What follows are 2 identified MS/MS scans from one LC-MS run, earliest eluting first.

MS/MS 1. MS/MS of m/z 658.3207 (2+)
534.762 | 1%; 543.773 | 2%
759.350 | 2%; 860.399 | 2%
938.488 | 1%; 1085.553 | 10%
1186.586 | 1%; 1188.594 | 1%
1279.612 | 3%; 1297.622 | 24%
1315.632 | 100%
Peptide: ETPKTPEQEKE
How sure: fairly confident, 90%
Other possibilities: nothing close
Modified residues: none | Molecular formula: C55H90N14O23 | Order taken from the database: P3-K4, P6-E11
Peak identities: 759.35 (y6); 860.40 (y7); 1085.55 (y9); 1186.59 (y10); 534.76 (y9-NH3++); 1315.63 (parent)

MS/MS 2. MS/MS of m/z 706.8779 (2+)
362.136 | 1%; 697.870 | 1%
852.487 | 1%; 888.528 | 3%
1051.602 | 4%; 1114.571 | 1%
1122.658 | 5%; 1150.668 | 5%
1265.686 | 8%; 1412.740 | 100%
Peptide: AAGVKKSFVYVDE
How sure: fairly confident, 90%
Other possibilities: nothing close
Modified residues: none | Molecular formula: C65H101N15O20 | Order taken from the database: A1-V4, K5-V9
Peak identities: 1114.57 (y9); 888.53 (b9); 1051.60 (b10); 1150.67 (b11); 1265.69 (b12); 1122.66 (a11); 697.87 (parent-H2O++); 1412.74 (parent)

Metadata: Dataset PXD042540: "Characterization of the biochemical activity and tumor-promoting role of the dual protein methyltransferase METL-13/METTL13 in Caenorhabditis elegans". The sample analysed here came from Caenorhabditis elegans. Mixed-stage worm extracts; EEF-1A enriched on strong cation exchange spin columns, gel band (~50 kDa) excised, in-gel chymotrypsin or Glu-C digestion, C18 desalting; nanoLC-MS/MS on Q Exactive or timsTOF Pro. enzyme=Glu-C.